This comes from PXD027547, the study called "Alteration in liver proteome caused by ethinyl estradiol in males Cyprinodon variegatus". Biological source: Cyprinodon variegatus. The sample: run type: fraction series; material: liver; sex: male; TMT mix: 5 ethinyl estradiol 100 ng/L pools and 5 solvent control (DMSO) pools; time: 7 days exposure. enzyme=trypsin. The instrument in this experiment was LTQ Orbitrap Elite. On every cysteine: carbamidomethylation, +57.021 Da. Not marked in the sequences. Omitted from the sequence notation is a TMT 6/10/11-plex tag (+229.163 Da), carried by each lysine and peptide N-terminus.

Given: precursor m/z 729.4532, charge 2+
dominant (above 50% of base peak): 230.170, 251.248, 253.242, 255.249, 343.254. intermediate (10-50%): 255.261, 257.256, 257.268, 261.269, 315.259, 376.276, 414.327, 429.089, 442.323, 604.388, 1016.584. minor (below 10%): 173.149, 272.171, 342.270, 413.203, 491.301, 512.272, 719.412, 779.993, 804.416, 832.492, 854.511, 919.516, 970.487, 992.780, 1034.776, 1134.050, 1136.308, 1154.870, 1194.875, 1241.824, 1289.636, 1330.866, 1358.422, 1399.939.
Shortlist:
* LVPSLDLDK	very strong, 99%
Chemical formula: C61[13C]8H118N12[15N]2O19
Precursor error: +0.8 ppm
Share of listed intensity explained: 47%
Cleavages seen: 8 of 8
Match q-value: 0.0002
Species: Cyprinodon variegatus
Neutral mass: 1456.892 Da
Order not fixed by the main ion series: none
Fragment assignments: 230.17 intact tag | 315.26 a1 | 343.25 b1 | 376.28 y1 | 413.20 PSLD internal | 414.33 a2 | 442.32 b2 | 491.30 y2 | 604.39 y3 | 719.41 y4 | 832.49 y5 | 854.51 b6 | 919.52 y6 | 1016.58 y7